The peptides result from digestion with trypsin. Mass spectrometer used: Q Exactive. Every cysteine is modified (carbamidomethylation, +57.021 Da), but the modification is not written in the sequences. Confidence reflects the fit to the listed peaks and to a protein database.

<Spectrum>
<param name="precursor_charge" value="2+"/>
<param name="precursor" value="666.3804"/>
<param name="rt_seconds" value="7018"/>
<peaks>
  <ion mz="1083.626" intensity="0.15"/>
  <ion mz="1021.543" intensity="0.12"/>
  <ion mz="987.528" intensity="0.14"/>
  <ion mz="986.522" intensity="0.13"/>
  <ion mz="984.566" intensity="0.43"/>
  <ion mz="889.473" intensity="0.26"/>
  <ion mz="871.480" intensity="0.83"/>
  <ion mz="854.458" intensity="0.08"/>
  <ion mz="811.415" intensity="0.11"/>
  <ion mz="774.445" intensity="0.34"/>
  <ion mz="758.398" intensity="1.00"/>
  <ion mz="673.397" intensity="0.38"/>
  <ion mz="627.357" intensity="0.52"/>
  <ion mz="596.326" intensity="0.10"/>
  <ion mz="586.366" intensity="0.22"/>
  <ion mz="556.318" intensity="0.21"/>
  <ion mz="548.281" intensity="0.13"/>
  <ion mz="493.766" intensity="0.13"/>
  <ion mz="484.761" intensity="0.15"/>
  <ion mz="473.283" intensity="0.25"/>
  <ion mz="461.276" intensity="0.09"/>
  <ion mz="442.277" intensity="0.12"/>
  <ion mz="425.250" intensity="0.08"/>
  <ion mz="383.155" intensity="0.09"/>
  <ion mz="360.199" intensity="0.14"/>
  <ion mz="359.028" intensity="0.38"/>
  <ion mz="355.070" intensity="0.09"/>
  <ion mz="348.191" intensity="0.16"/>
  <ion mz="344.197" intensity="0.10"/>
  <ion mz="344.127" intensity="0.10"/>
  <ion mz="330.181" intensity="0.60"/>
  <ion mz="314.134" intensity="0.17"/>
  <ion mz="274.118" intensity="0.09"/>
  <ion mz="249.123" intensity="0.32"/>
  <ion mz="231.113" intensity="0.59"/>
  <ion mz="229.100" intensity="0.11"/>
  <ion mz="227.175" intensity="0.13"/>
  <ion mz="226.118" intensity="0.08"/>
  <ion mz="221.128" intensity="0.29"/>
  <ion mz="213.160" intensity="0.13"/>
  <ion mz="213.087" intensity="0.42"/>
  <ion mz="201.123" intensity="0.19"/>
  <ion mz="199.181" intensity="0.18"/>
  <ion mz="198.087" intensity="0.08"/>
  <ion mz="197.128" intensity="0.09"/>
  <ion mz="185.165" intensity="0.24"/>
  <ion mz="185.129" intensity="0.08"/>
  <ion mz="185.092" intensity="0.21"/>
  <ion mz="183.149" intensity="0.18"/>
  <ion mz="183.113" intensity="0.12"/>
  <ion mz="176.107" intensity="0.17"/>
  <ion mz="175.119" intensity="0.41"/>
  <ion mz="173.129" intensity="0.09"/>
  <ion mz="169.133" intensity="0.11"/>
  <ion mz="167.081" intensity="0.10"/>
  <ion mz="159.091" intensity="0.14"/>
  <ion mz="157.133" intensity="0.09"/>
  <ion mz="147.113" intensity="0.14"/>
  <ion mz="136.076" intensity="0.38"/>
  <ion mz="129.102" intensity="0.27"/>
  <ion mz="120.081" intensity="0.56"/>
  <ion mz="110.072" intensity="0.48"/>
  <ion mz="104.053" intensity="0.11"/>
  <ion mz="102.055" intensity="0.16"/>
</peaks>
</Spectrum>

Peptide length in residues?
Number of residues: 12.

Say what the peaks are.
104.053 = imm. M; 120.081 = imm. F; 173.129 = int TV-CO; 175.119 = y1; 183.113 = int TV-H2O; 185.165 = int VL-CO; 199.181 = int LL-CO; 201.123 = int TV; 213.160 = int VL; 221.128 = a2; 227.175 = int LL; 231.113 = b2-H2O; 249.123 = b2; 330.181 = b3-H2O; 348.191 = b3; 425.250 = y4-NH3; 442.277 = y4; 461.276 = b4; 556.318 = y5; 627.357 = y6; 758.398 = y7; 854.458 = y8-NH3; 871.480 = y8; 984.566 = y9; 1083.626 = y10

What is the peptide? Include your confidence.
1. FTVLLMANGPLR [99%]